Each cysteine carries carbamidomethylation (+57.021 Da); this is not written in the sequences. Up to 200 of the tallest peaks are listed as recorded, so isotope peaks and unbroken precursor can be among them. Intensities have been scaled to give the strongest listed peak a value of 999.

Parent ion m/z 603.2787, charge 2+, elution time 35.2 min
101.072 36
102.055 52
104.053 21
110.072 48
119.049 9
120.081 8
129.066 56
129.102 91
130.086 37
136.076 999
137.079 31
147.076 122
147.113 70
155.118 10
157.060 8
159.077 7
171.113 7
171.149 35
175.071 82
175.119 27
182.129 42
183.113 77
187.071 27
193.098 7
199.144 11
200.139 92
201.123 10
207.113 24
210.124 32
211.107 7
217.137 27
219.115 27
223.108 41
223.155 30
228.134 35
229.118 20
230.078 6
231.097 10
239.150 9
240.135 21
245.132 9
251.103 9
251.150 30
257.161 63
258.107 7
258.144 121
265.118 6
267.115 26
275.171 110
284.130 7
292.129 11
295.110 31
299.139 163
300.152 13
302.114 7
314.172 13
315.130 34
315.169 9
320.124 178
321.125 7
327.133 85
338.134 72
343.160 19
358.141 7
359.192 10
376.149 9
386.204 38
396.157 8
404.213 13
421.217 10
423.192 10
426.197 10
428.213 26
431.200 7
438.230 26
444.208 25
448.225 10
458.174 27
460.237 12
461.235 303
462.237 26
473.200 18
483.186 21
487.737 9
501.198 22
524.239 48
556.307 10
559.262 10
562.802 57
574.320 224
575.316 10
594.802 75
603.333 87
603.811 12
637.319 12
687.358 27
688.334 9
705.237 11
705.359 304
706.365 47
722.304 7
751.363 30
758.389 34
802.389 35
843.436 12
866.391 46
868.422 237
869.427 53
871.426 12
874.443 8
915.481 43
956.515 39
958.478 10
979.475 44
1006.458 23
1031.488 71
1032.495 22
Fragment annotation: 101.072 Q immonium | 102.055 E immonium | 104.053 M immonium | 129.102 y1-18 | 130.086 y1-17 | 136.076 Y immonium | 137.079 Y immonium 13C | 147.076 a2 | 147.113 y1 | 157.060 b2-18 | 159.077 internal GE-28 | 171.113 internal IG | 175.071 b2 | 187.071 internal GE | 217.137 internal MI-28 | 223.108 internal SY-28 | 245.132 internal MI | 251.103 internal SY | 257.161 y2-18 | 258.107 internal EQ | 258.144 y2-17 | 267.115 internal YM-28 | 275.171 y2 | 295.110 internal YM | 299.139 internal YY-28 | 315.130 internal GEQ | 320.124 b3-18 | 321.125 b3-18 13C | 327.133 internal YY | 338.134 b3 | 386.204 y3-18 | 404.213 y3 | 426.197 y7-17^2 | 428.213 internal IGEQ | 444.208 y4-17 | 458.174 internal YYM | 461.235 y4 | 462.237 y4 13C | 473.200 a4 | 483.186 b4-18 | 501.198 b4 | 556.307 y5-18 | 574.320 y5 | 688.334 y6-17 | 705.359 y6 | 706.365 y6 13C | 868.422 y7 | 869.427 y7 13C | 1031.488 y8 | 1032.495 y8 13C
First choice: SSYYMIGEQK
Reliability: 99%
Formula: C53H80N12O18S; Precursor mass error: -0.5 ppm; Share of listed intensity explained: 72%; Organism: Homo sapiens

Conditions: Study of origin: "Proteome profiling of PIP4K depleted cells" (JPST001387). The sample derives from Homo sapiens. Sample details: strain: U2OS; material: cells. Enzymatic digestion was performed using trypsin. Acquired on Q Exactive.